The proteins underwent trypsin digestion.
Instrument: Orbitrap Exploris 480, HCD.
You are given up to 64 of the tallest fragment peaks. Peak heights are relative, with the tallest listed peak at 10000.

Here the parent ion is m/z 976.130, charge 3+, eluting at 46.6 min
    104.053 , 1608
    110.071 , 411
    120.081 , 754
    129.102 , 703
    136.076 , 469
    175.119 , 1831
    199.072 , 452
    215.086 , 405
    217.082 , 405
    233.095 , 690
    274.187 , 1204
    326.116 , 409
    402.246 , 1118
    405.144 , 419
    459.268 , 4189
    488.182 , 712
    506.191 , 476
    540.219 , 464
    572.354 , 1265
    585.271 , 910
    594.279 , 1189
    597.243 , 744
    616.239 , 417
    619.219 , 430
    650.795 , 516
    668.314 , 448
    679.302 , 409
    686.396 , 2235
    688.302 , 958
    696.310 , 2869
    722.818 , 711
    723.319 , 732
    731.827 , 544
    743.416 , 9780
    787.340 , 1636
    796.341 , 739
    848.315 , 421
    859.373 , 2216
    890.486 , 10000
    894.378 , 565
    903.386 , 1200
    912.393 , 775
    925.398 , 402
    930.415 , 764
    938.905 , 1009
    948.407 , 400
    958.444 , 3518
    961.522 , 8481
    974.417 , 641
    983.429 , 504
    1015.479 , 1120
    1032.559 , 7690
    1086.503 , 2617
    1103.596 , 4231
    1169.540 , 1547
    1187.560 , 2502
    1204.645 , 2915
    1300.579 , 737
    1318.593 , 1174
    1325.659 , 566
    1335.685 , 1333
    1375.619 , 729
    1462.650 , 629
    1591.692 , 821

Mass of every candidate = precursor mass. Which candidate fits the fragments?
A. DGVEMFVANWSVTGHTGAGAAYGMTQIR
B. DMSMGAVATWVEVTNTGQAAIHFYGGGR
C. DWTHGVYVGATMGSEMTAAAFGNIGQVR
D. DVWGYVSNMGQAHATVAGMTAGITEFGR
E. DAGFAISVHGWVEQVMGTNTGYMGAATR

C

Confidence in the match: 98%
Identified fragments:
104.053,immonium M
110.071,immonium H
120.081,immonium F
136.076,immonium Y
175.119,y1+
199.072,SE-H2O internal
215.086,TM-H2O internal
217.082,SE internal
233.095,TM internal
274.187,y2+
402.246,y3+
405.144,MGSE internal
459.268,y4+
540.219,b4+
572.354,y5+
585.271,b11-H2O++
594.279,b11++
597.243,b5+
650.795,b12-H2O++
668.314,a6+
679.302,b13-H2O++
686.396,y6+
696.310,b6+
722.818,b14-H2O++
723.319,b14-H2O++ isotope
731.827,b14++
743.416,y7+
787.340,b15-H2O++
796.341,b15++
859.373,b7+
890.486,y8+
903.386,b17-H2O++
912.393,b17++
938.905,b18-H2O++
958.444,b8+
961.522,y9+
974.417,b19-H2O++
983.429,b19++
1032.559,y10+
1086.503,b10+
1103.596,y11+
1169.540,b11-H2O+
1187.560,b11+
1204.645,y12+
1300.579,b12-H2O+
1318.593,b12+
1335.685,y13+
1375.619,b13+
1462.650,b14+
1591.692,b15+